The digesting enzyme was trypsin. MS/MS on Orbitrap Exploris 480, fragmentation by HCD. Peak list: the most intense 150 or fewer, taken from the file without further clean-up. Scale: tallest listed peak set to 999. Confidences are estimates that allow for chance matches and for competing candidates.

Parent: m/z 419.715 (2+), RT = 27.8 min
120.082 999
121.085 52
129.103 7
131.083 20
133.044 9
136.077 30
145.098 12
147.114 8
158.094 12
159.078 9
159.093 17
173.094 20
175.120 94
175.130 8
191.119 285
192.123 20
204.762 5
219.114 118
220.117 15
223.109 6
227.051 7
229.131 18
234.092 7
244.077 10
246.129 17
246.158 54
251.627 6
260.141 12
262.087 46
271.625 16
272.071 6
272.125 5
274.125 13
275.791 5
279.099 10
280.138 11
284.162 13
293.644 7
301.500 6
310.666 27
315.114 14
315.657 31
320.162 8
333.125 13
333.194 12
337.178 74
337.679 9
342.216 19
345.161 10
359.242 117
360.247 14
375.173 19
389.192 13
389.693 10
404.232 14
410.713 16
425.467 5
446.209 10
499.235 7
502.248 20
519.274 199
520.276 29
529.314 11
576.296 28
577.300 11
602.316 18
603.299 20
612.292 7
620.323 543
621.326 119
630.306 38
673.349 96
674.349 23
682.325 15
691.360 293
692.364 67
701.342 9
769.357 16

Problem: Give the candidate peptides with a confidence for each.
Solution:
* FATC(cam)LAR (99%)

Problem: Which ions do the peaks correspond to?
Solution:
m/z 120.082: imm F
m/z 121.085: imm F 13C
m/z 133.044: imm C(cam)
m/z 145.098: internal AT-CO
m/z 158.094: y1-NH3
m/z 173.094: internal AT
m/z 175.120: y1
m/z 191.119: a2
m/z 192.123: a2 13C
m/z 219.114: b2
m/z 220.117: b2 13C
m/z 229.131: y2-NH3
m/z 234.092: internal TC(cam)-CO
m/z 244.077: internal TC(cam)-H2O
m/z 246.129: internal C(cam)L-CO
m/z 246.158: y2
m/z 251.627: y4-NH3++
m/z 260.141: y4++
m/z 262.087: internal TC(cam)
m/z 274.125: internal C(cam)L
m/z 310.666: y5++
m/z 315.114: internal ATC(cam)-H2O
m/z 320.162: b3
m/z 333.125: internal ATC(cam)
m/z 337.178: y6-H2O++
m/z 337.679: y6-H2O++ 13C
m/z 342.216: y3-NH3
m/z 345.161: internal C(cam)LA
m/z 359.242: y3
m/z 360.247: y3 13C
m/z 375.173: internal TC(cam)L
m/z 410.713: prec-H2O++
m/z 446.209: internal ATC(cam)L
m/z 502.248: y4-NH3
m/z 519.274: y4
m/z 520.276: y4 13C
m/z 602.316: y5-H2O
m/z 603.299: y5-NH3
m/z 620.323: y5
m/z 621.326: y5 13C
m/z 673.349: y6-H2O
m/z 674.349: y6-H2O 13C
m/z 691.360: y6
m/z 692.364: y6 13C

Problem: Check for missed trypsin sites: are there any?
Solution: No missed sites.

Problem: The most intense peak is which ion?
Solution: The annotation at m/z 120.082 is imm F, which stands for the immonium ion of phenylalanine.

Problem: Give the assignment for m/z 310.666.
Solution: The signal at m/z 310.666 corresponds to y5++, namely the last 5 residues (TCLAR), charge 2+.